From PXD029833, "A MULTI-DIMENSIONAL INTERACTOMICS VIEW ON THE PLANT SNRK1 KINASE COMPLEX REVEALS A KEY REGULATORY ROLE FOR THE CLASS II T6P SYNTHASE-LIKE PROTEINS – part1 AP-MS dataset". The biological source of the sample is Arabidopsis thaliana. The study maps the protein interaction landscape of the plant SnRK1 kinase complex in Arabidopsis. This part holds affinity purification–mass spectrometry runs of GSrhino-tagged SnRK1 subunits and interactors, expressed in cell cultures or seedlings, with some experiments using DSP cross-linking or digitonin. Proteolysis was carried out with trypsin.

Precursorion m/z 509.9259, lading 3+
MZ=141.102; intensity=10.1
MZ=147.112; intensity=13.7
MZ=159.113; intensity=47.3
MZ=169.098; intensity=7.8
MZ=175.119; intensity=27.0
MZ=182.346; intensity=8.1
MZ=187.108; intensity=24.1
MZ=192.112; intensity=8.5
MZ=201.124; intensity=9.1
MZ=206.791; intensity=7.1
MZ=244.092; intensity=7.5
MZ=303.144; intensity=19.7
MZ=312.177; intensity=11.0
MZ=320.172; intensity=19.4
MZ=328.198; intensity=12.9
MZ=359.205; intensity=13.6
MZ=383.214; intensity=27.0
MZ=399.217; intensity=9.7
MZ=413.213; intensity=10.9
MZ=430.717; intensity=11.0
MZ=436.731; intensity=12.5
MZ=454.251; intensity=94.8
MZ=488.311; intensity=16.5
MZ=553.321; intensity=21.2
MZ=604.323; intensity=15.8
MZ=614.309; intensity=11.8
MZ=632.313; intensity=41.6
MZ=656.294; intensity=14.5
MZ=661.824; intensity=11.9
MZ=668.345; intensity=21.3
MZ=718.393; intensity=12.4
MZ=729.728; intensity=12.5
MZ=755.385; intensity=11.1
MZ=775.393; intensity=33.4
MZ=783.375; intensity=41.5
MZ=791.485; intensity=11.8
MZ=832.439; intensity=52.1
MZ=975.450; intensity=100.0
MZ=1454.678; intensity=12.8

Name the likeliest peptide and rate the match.
YRPQSLDDVAAHR
Probability: 0.99

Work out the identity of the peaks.
175.119  y1 +R
312.177  y2 +H
383.214  y3 +A
192.112  y3++
454.251  y4 +A
553.321  y5 +V
668.345  y6 +D
783.375  y7 +D
320.172  b2 +YR
632.313  b5 +PQS
430.717  b7++ +LD
975.450  b8 +D
303.144  b2-NH3
399.217  b3-H2O
614.309  b5-H2O
604.323  a5
201.124  internal SL

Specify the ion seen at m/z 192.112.
m/z 192.112 is assigned as y3++, that is, the last 3 residues (AHR), charge 2+.

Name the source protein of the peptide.
Replication factor C subunit 5 (RFC5, Q9CAQ8), residues 45 to 57; number of other genes with the same peptide: 2.

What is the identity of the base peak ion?
m/z 975.450, ion b8, the first 8 residues (YRPQSLDD), charge 1+.

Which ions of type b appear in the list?
b2, b5, b7 and b8.